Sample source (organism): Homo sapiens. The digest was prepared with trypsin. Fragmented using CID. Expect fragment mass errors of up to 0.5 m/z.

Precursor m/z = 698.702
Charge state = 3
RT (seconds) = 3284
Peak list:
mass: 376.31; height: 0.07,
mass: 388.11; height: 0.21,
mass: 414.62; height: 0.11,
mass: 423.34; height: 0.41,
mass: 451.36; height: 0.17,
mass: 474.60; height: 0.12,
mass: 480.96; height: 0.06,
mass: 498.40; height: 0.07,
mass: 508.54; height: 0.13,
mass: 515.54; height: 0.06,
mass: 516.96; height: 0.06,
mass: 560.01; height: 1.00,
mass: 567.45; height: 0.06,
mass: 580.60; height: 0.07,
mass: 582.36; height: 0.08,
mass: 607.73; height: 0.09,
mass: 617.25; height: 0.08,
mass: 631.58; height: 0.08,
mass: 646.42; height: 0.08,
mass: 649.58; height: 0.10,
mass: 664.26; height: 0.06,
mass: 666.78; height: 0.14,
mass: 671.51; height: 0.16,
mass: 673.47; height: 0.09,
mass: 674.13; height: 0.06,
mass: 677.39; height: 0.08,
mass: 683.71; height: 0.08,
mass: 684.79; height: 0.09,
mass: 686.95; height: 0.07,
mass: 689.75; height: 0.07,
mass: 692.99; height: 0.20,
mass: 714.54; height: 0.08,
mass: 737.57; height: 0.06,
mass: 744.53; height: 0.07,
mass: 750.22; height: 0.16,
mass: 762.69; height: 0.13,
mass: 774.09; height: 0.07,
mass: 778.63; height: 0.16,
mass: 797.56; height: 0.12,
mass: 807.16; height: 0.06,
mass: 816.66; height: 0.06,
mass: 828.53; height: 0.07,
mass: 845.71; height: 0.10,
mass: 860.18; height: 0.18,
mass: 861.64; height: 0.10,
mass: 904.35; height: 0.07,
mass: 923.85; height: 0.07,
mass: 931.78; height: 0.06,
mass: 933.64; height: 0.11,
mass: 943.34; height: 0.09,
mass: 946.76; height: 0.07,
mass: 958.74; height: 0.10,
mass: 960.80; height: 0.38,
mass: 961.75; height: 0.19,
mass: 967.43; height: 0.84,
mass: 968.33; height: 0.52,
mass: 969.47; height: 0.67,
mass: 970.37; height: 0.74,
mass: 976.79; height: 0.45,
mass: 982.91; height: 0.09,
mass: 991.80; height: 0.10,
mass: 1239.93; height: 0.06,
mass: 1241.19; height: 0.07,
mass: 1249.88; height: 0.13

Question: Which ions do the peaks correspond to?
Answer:
y7++: 423.34
y8++: 480.96
y4: 515.54
y10++: 560.01
b3-H2O: 631.58
b3: 649.58
parent-H2O+++: 692.99
y13-H2O++ or y6-NH3: 714.54
b4: 762.69
y7: 845.71
y15++: 860.18
b5: 861.64
b6-H2O: 958.74
b15++ or y8: 960.80
b6: 976.79
b9: 1249.88

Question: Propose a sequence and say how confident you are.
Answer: [TMTpro]-AWSLVDSADNSEAIRR [confident]

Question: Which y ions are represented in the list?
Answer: y4, y7, y8, y10 and y15.

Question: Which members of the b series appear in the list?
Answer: b3, b4, b5, b6 and b9.

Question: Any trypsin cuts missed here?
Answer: Count: 1. Location: after R15.

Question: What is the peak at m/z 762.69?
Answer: For m/z 762.69, the assignment is b4: the first 4 residues (AWSL), charge 1+.